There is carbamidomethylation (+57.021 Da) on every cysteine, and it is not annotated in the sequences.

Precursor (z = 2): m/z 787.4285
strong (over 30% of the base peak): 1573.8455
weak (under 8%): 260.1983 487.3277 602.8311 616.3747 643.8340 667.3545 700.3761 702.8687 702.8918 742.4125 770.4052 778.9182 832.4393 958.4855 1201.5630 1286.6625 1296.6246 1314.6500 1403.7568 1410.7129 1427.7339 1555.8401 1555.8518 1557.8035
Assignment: GLAEDKKTDENLIK
How sure: 99%
Competing matches: nothing close
Mods: none
Calculated monoisotopic mass: 1572.8359 Da
Mass error: +4.2 ppm
Residues the ladder does not order: G1-L2, A3-K7, T8-D9
Interpreted peaks:
mz,ion
260.1983,y2
487.3277,y4
616.3747,y5
742.4125,b7
778.9182,precursor-NH3^2
832.4393,y7
958.4855,b9
1201.5630,b11
1286.6625,a12
1296.6246,b12-H2O
1314.6500,b12
1403.7568,y12
1410.7129,b13-NH3
1427.7339,b13
1573.8455,precursor

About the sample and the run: Sample source (organism): Chryseobacterium nematophagum. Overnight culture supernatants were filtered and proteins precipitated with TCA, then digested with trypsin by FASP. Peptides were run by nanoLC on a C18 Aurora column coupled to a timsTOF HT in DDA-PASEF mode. Sample conditions: material: culture supernatant (secreted proteins); time: overnight culture; extract: TCA precipitation. Proteins were subjected to digestion with trypsin. What were the spectra measured on? timsTOF HT.